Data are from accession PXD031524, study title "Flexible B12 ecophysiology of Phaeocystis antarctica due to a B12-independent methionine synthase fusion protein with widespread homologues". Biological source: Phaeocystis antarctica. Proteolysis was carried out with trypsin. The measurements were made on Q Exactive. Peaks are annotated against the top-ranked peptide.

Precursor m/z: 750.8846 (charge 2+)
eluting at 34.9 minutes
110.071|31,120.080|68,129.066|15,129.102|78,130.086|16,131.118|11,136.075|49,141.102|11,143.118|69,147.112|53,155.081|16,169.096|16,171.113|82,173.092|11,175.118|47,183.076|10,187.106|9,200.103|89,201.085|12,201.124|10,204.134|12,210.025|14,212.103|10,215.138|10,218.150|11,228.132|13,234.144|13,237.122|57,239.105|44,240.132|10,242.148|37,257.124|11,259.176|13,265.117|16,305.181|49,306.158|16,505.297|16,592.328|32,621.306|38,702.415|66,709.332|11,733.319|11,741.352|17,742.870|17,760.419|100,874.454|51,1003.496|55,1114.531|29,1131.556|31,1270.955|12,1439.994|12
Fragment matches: 147.112 (y1) | 218.150 (y2) | 305.181 (y3) | 505.297 (y5) | 592.328 (y6) | 760.419 (y8) | 874.454 (y9) | 1003.496 (y10) | 1131.556 (y11) | 171.113 (b2) | 242.148 (b3) | 741.352 (b7) | 129.102 (y1-H2O) | 130.086 (y1-NH3) | 201.124 (y2-NH3) | 1114.531 (y11-NH3) | 621.306 (y12-H2O++) | 143.118 (a2) | 141.102 (int. PA-CO) | 169.096 (int. PA) | 200.103 (int. AQ) | 212.103 (int. NP) | 257.124 (int. QQ)
Putative IDs:
- GLAQQENPASSLSAK - 99%
Elemental formula: C62H105N19O24
Monoisotopic mass: 1499.7580 Da
Error: -2.2 ppm
Cleavages seen: 11 of 14
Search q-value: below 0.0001
Species: Phaeocystis antarctica